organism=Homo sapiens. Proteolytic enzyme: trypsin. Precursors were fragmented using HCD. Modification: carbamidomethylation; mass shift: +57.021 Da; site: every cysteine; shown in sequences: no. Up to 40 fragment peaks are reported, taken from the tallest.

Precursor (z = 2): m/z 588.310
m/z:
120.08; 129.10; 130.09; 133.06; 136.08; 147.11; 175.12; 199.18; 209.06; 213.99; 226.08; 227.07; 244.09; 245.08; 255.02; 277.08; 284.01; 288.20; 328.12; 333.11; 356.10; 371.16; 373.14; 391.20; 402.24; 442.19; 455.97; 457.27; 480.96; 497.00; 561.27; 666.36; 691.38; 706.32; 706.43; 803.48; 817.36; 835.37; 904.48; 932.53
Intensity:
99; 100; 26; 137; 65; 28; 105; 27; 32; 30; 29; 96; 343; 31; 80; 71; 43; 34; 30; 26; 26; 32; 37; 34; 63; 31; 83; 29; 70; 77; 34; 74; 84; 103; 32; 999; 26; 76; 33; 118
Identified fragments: y1 +R 175.12, y2 +L 288.20, y6 706.43, y7 +P 803.48, y7++ 402.24, y8 +Q(+0.98) 932.53, b2 +DQ 244.09, b3 +Q(+0.98) 373.14, b2-H2O 226.08, b2-NH3 227.07, imm. F 120.08
Hits:
1) DQQ(+0.98)PGTFLLR - secure, 99%
Modified residues: deamidation on Q3; Formula: C52H82N14O17; Calculated mass: 1174.5982 Da; Matched intensity: 56%; Order taken from the database: D1-Q2, G5-L8